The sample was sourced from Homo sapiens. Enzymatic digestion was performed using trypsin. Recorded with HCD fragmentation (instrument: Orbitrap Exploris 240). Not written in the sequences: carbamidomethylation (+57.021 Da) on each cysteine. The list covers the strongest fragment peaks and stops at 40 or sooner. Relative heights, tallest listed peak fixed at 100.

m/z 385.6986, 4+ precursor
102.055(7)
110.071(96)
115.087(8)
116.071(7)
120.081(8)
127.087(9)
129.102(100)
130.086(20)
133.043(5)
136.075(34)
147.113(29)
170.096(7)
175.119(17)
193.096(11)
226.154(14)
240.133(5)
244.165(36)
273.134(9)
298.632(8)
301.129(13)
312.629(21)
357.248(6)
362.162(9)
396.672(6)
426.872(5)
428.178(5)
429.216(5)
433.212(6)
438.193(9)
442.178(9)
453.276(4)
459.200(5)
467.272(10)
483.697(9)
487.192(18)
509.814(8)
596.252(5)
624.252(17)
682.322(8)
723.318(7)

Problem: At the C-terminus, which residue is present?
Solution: It is lysine (K).

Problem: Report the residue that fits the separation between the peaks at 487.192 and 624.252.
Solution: A residue mass of 137.059, that of histidine (H), matches the observed gap of 137.060.

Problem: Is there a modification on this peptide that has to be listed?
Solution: No.

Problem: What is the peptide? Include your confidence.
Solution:
1. HYGEHVCTAKLPK [99%]

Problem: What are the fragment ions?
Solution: 102.055 [Imm-E]; 110.071 [Imm-H]; 129.102 [y1-H2O]; 130.086 [y1-NH3]; 133.043 [Imm-C(cam)]; 136.075 [Imm-Y]; 147.113 [y1]; 226.154 [y2-H2O]; 244.165 [y2]; 273.134 [a2]; 301.129 [b2]; 312.629 [b5 2+]; 357.248 [y3]; 362.162 [b6 2+]; 442.178 [b7 2+]; 459.200 [a4]; 483.697 [b8-H2O 2+]; 487.192 [b4]; 596.252 [a5]; 624.252 [b5]; 723.318 [b6]

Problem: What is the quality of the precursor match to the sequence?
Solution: Taking 385.6989 as the calculated m/z, the error equals -0.7 ppm.

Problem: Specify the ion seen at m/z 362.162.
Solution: The annotation at m/z 362.162 is b6 2+, which stands for the first 6 residues (HYGEHV), charge 2+.